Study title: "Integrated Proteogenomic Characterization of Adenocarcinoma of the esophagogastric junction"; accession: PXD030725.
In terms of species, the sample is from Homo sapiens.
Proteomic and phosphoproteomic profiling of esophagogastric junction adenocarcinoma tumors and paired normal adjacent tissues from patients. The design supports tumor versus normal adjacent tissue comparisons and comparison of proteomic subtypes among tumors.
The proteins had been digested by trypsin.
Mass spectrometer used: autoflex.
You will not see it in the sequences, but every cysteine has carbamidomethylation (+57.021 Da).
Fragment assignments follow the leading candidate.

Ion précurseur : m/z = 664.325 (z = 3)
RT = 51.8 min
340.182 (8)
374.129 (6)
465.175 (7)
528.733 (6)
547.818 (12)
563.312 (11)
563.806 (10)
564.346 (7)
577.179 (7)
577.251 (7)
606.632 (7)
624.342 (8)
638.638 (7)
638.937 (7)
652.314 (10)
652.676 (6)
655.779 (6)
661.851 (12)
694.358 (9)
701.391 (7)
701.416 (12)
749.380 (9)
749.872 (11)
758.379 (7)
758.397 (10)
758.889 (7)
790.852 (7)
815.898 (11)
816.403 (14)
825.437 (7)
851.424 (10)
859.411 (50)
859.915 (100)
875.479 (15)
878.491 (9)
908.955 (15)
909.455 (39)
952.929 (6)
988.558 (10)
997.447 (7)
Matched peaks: 564.346 is y4, 701.416 is y5 +H, 875.479 is y7 +SS, 988.558 is y8 +L, 563.312 is y9 2+ +H, 694.358 is y11 2+ +FD, 758.397 is y12 2+ +Q, 815.898 is y13 2+ +D, 859.411 is y14 2+ +S, 908.955 is y15 2+ +V, 749.380 is y12-H2O 2+, 749.872 is y12-NH3 2+, 816.403 is y13 2+ isotope, 859.915 is y14 2+ isotope
First choice: SSVSDQFDHLSSHLYLR
Chance of being right: 99%
Modifications: none | Chemical formula: C87H131N25O29 | Calculated mass: 1989.9545 Da | Cleavages seen: 10 of 16 | Protein: Spatacsin (SPG11, Q96JI7) | Protein positions: 562-578 | Taxon: Homo sapiens | Precursor neutral mass: 1989.953 Da